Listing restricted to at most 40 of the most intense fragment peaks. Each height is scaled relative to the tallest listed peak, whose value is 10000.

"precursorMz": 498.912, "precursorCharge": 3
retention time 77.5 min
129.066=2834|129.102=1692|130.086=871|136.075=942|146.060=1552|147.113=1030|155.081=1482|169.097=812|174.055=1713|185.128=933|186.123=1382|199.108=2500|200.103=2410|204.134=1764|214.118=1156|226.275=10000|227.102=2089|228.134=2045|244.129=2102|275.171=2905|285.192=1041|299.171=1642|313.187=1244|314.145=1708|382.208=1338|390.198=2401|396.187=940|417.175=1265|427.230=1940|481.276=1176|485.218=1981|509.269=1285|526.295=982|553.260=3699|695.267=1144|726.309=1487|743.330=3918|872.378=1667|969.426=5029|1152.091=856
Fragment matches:
  969.426 y8+
  743.330 y6+
  553.260 y5+
  275.171 y3+
  129.066 b2+
  199.108 int(PE-CO)
  200.103 b3+
  390.198 y4+
  227.102 int(PE)
  228.134 int(LN)
  485.218 y8++
  427.230 b5+
  204.134 y2+
  129.102 y1-H2O+
  872.378 y7+
  299.171 int(ALN)
  726.309 y6-NH3+
  186.123 y2-H2O+
  509.269 b6-NH3+
  417.175 int(PEW(+3.99))
  313.187 b4+
  214.118 int(NV)
  695.267 int(PEW(+3.99)YD)
  285.192 a4+
  147.113 y1+
  526.295 b6+
  136.075 imm. Y
  185.128 int(AL)
  130.086 y1-NH3+
Best candidate: AGALNVPEW(+3.99)YDAGK
Confidence: fairly confident, 90%
Elemental formula: C67H99N17O22
Calculated monoisotopic mass: 1493.7151 Da
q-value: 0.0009
From protein: Chlorophyll a-b binding protein, chloroplastic (LhcI-4, Q75VY7)
Position in protein: 96-109
Neutral mass: 1493.714 Da

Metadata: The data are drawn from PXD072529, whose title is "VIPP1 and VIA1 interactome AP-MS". The study's record names Synechocystis sp. PCC 6803 and Chlamydomonas reinhardtii. Conditions of this sample: extract: co-immunoprecipitation eluate, in-gel trypsin digest. For digestion, trypsin was used. Fragmentation method: HCD.